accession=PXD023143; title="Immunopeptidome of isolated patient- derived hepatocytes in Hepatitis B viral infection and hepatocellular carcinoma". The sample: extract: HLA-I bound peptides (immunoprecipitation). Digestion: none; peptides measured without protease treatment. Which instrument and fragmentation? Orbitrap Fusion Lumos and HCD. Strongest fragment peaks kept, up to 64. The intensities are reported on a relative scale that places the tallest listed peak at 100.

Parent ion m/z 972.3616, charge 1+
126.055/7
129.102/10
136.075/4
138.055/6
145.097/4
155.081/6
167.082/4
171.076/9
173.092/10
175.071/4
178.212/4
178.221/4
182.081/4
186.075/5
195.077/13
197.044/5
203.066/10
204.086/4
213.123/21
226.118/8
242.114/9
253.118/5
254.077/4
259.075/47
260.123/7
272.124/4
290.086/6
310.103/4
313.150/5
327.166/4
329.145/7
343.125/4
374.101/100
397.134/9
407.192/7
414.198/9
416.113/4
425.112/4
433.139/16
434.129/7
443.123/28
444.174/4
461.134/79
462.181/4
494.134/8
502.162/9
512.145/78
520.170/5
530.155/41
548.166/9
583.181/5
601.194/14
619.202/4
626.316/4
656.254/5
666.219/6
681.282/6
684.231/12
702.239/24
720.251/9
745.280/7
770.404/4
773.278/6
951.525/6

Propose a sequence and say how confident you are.
(-17.03)-QM(+15.99)DSSATAY
Confidence in the match: confident

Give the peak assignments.
Imm-Y: 136.075
int(AT-CO): 145.097
int(AT-H2O): 155.081
int(AT): 173.092
int(SS): 175.071
y1: 182.081
b2-CH4SO: 195.077
int(DS): 203.066
int(SAT-H2O): 242.114
y2: 253.118
b2: 259.075
int(SAT): 260.123
b3-CH4SO: 310.103
b3: 374.101
b4-CH4SO: 397.134
y4-H2O: 407.192
a4: 433.139
b4-H2O: 443.123
b4: 461.134
a5: 520.170
b5-H2O: 530.155
b5: 548.166
b6-H2O: 601.194
b6: 619.202
b7-CH4SO: 656.254
b7-H2O: 702.239
b7: 720.251
b8-H2O: 773.278

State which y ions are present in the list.
y1 and y2.

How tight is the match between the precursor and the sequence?
By calculation the m/z is 972.3615, which means an error of +0.1 ppm.